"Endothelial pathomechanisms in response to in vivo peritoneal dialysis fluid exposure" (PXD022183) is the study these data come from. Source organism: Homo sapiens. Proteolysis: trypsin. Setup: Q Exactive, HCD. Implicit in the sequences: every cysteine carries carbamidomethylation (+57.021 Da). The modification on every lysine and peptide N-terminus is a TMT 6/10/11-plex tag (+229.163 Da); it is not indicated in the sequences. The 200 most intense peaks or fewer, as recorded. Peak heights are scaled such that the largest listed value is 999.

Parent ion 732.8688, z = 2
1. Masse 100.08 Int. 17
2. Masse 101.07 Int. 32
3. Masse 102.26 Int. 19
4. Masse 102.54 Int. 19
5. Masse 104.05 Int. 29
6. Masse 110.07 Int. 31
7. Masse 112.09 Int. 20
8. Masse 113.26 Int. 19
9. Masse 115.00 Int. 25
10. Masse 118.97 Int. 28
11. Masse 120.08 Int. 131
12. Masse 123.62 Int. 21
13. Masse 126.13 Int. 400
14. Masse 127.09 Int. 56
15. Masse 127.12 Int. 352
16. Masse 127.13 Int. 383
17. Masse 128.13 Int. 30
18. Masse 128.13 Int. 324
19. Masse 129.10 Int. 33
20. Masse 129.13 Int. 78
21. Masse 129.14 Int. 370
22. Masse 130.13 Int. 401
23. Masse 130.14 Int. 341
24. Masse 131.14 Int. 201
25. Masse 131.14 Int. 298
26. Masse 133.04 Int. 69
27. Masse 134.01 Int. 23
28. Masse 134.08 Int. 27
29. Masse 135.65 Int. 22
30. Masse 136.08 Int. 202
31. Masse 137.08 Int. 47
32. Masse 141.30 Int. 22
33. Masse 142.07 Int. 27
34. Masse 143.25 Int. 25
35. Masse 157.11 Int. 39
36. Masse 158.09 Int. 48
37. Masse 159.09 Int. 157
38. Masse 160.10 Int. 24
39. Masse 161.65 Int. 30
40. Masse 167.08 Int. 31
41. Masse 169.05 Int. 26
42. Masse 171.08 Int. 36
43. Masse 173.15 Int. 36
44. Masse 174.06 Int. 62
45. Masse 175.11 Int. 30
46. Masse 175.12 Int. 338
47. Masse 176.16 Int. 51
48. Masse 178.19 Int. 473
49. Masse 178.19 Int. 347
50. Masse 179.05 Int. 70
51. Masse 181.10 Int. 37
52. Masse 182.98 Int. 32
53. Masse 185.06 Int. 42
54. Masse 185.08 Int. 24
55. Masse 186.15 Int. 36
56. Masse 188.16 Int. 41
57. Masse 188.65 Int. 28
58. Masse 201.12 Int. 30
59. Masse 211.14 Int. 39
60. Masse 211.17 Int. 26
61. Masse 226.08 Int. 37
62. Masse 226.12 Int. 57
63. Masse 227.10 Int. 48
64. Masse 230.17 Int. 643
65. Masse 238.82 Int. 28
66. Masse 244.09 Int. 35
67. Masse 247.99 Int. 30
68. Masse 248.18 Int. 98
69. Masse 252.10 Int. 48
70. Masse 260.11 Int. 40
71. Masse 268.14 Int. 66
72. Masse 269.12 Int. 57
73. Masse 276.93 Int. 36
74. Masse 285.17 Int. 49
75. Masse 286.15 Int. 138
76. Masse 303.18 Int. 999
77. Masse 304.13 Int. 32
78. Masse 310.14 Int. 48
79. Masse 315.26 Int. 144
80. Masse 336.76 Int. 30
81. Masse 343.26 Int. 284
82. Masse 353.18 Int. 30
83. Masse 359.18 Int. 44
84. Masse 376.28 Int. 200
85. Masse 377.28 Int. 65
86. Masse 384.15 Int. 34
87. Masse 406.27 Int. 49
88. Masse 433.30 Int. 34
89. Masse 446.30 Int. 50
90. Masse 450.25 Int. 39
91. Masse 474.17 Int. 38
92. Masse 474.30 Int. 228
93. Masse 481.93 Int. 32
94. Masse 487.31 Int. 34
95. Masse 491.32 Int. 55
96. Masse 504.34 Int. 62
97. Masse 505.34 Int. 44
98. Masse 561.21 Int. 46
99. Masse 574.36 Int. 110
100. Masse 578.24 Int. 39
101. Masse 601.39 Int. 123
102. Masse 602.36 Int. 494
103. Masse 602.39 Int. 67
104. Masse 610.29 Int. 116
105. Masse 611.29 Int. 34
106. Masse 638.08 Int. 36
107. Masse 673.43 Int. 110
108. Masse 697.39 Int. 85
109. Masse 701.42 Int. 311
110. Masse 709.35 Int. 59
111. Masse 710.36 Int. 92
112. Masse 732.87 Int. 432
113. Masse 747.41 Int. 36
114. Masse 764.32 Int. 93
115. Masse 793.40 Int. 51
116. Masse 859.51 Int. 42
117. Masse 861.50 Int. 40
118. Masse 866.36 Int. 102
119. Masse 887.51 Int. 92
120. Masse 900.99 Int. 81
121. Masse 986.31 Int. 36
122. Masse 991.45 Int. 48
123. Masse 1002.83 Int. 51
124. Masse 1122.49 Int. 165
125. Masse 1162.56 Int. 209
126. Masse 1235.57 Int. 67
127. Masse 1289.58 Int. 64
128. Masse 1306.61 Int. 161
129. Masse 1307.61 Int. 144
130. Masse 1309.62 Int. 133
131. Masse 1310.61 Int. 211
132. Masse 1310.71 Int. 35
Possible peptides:
  LMQVWCDQR (99%)
PTMs: only the fixed ones; Calculated monoisotopic mass: 1463.7216 Da; Matched intensity: 62%; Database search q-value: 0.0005; Taxon: Homo sapiens
What each peak is: imm Q (101.07); imm M (104.05); imm R-NH3 (112.09); tag reporter (126.13); tag reporter (127.12); tag reporter (127.13); tag reporter (128.13); tag reporter (128.13); tag reporter (129.13); tag reporter (129.14); tag reporter (130.13); tag reporter (130.14); tag reporter (131.14); tag reporter (131.14); imm C(cam) (133.04); y1-H2O (157.11); y1-NH3 (158.09); imm W (159.09); imm W isotope (160.10); y1 (175.12); cleaved tag (230.17); DQ internal (244.09); MQ internal (260.11); y2-H2O (285.17); y2-NH3 (286.15); y2 (303.18); a1 (315.26); b1 (343.26); MQV internal (359.18); a2 (446.30); b2 (474.30); y4-NH3 (561.21); a3 (574.36); y4 (578.24); b3 (602.36); a4 (673.43); b4 (701.42); prec++ (732.87); y5 (764.32); a5 (859.51); b5 (887.51); y7 (991.45); y8 (1122.49); b7 (1162.56)